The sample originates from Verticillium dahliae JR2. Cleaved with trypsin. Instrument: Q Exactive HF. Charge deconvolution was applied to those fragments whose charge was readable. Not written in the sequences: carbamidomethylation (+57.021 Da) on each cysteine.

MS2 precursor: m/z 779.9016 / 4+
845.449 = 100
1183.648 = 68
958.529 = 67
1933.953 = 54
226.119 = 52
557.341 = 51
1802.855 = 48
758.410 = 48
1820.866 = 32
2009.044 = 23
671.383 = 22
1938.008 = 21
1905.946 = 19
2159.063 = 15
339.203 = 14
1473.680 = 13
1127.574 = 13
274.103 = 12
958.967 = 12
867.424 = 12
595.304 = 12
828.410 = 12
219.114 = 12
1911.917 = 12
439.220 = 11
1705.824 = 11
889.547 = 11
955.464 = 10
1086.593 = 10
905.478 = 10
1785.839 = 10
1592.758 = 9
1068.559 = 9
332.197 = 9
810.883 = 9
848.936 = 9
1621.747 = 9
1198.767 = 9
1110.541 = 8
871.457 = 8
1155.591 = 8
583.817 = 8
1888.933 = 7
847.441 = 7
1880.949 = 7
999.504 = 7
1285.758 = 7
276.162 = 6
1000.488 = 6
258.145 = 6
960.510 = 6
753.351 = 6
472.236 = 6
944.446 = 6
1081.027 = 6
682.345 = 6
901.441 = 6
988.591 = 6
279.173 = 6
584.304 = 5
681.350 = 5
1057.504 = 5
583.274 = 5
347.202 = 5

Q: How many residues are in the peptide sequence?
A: It has 28 residues.

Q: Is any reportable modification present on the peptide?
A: No modifications to list.

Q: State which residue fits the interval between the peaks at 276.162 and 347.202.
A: A gap of 71.040 fits alanine (A), residue mass 71.037.

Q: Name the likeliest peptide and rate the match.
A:
1) LDKDNSGTIERDEFLSLPQISSNPLATR	almost certain

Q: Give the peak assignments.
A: 226.119 -> int. PQ, 276.162 -> y2, 279.173 -> y5²⁺, 339.203 -> b3-H2O, 347.202 -> y3, 472.236 -> b4, 557.341 -> y5, 583.817 -> y11-NH3²⁺, 671.383 -> y6, 758.410 -> y7, 810.883 -> b14²⁺, 828.410 -> y8-NH3, 845.449 -> y8, 867.424 -> b15²⁺, 958.529 -> y9, 958.967 -> b17-NH3²⁺, 1086.593 -> y10, 1127.574 -> b20-H2O²⁺, 1183.648 -> y11, 1473.680 -> b13, 1802.855 -> b16-H2O, 1820.866 -> b16, 1905.946 -> a17, 1933.953 -> b17, 2159.063 -> b19